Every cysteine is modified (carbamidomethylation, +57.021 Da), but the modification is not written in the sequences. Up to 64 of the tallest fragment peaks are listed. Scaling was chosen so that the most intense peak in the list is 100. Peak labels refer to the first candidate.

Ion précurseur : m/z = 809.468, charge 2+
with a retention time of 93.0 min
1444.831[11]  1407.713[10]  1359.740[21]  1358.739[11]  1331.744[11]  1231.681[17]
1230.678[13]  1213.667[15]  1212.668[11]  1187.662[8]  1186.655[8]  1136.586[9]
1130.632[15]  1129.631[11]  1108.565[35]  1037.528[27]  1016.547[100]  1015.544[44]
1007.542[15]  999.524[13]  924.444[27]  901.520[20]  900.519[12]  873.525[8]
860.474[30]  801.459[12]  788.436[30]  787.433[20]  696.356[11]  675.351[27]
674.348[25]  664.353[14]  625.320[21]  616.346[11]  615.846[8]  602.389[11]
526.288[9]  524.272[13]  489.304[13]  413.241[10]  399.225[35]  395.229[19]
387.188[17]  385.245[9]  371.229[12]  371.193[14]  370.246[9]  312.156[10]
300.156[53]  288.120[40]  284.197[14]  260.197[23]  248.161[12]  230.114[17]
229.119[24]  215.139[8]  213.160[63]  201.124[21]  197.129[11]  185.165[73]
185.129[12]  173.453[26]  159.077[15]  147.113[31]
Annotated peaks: y1 = 147.113 | y2 = 260.197 | y3-H2O = 370.246 | y3-NH3 = 371.229 | y4 = 489.304 | y5 = 602.389 | b6 = 674.348 | b6 isotope = 675.351 | b7 = 787.433 | b7 isotope = 788.436 | b8 = 900.519 | b8 isotope = 901.520 | b9 = 1015.544 | b9 isotope = 1016.547
First choice: RVTTSELLDITQLK isolated at M+1
Certainty: strong
Modifications: none; Share of listed intensity explained: 29%; Observed mass: 1616.921 Da (M+1 peak); Order not fixed by the main ion series: R1-E6, T11-Q12
Looks chimeric with: VLADIALNNATEFTK [z=2] - b2 = 213.160 | y2 = 248.161 | b3 = 284.197 | y3 = 395.229 | b4 = 399.225 | y4 = 524.272 | y5 = 625.320 | y6 = 696.356 | y8 = 924.444 | y9 = 1037.528 | y10 = 1108.565 | y13 = 1407.713

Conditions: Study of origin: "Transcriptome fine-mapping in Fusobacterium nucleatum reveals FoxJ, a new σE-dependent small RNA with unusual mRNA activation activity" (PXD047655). Organism: Fusobacterium nucleatum subsp. nucleatum ATCC 23726. The sample: strain: ATCC 23726; material: cells; genome: NZ_CP028109.1. The digesting enzyme was trypsin. Mass spectrometer Orbitrap Fusion, fragmentation HCD.